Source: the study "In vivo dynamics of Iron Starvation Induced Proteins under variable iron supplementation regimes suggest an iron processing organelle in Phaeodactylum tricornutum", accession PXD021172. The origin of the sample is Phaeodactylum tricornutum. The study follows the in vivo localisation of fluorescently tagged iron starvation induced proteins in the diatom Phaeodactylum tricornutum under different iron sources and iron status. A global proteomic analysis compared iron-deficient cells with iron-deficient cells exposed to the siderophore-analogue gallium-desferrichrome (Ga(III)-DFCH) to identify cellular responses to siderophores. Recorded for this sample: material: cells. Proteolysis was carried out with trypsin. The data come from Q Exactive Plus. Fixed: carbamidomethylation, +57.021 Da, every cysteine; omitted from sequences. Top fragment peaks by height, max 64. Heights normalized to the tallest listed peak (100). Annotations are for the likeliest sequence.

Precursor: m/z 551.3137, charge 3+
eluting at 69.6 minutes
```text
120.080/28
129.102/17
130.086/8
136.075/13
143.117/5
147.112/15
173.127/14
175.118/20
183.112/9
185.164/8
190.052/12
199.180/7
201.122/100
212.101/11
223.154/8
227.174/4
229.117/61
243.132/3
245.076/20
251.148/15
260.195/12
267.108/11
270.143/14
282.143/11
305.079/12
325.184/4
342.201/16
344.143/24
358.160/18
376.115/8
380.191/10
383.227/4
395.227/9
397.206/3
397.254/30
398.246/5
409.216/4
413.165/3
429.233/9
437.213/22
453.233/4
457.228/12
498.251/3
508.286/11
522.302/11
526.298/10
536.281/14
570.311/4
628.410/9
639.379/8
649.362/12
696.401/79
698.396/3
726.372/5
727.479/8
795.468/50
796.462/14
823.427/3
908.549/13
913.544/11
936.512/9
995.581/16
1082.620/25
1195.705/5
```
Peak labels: 147.112 = y_1 +K | 260.195 = y_2 +I | 397.254 = y_3 +H | 526.298 = y_4 +E | 639.379 = y_5 +L | 696.401 = y_6 +G | 795.468 = y_7 +V | 908.549 = y_8 +I | 995.581 = y_9 +S | 1082.620 = y_10 +S | 1195.705 = y_11 +L | 229.117 = b_2 +VE | 344.143 = b_3 +D | 457.228 = b_4 +L | 570.311 = b_5 +L | 129.102 = y_1-H2O | 130.086 = y_1-NH3 | 508.286 = y_4-H2O | 201.122 = a_2 | 429.233 = a_4 | 199.180 = int LL-CO | 223.154 = int HI-CO | 227.174 = int LL | 243.132 = int LE | 245.076 = int ED | 251.148 = int HI | 267.108 = int EH | 342.201 = int DLL | 358.160 = int EDL | 380.191 = int LEH | 437.213 = int GLEH
Potential peptides:
1. VEDLLSSIVGLEHIK, probability 0.99
Error: +0.0 ppm
Intensity explained: 68%
Bond coverage: 13 of 14
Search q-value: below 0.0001
Residues the ladder does not order: V1-E2